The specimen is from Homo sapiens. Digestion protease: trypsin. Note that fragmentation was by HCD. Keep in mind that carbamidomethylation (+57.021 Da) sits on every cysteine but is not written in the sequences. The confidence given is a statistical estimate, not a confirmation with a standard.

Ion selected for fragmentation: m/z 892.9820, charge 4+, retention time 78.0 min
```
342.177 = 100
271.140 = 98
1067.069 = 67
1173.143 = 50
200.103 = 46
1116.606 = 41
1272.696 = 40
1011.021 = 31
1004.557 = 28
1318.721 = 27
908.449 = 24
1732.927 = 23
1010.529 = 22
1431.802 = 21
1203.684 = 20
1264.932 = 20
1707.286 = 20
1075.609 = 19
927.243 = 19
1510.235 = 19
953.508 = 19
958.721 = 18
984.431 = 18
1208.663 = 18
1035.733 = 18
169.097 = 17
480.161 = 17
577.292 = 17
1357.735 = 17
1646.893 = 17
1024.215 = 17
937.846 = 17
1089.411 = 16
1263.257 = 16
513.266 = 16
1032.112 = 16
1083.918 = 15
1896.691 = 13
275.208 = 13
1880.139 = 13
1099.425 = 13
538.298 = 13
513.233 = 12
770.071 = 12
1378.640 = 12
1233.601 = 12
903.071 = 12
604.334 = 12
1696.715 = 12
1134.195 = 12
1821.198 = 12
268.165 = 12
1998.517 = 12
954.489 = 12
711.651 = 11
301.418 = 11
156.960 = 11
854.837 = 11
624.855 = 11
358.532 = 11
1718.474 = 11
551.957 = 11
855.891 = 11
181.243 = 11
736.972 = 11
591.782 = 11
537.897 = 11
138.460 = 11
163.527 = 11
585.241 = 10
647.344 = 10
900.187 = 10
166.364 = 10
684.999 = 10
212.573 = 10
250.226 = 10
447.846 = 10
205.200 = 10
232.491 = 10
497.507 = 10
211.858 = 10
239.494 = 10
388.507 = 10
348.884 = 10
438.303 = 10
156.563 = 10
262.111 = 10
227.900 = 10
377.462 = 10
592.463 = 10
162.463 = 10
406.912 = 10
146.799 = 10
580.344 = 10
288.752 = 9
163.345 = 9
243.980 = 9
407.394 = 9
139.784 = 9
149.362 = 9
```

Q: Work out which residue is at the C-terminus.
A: Lysine [K].

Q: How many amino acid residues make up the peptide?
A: Length: 35 residues.

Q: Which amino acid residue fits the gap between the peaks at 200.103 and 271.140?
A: Peak-to-peak difference 71.037; matches alanine (A), residue mass 71.037.

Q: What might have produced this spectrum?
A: [+43.0058]-GVAALTSDPAVQAIVLDTASDVLDKASSLIEEAKK
P(correct): 99%

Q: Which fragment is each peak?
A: 169.097 [internal-PA], 200.103 [b2], 268.165 [internal-PAV], 271.140 [b3], 275.208 [y2], 342.177 [b4], 538.298 [y10²⁺], 580.344 [internal-PAVQAI], 604.334 [y5], 908.449 [b10-H2O], 937.846 [y27³⁺], 1004.557 [y9], 1010.529 [y19²⁺], 1067.069 [y20²⁺], 1075.609 [y10], 1116.606 [y21²⁺], 1173.143 [y22²⁺], 1203.684 [y11], 1208.663 [y23²⁺], 1272.696 [y24²⁺], 1318.721 [y12], 1357.735 [y26²⁺], 1431.802 [y13], 1646.893 [b17-H2O], 1732.927 [y16]

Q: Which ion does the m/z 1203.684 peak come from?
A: Assignment for m/z 1203.684: y11, i.e. the last 11 residues (KASSLIEEAKK), charge 1+.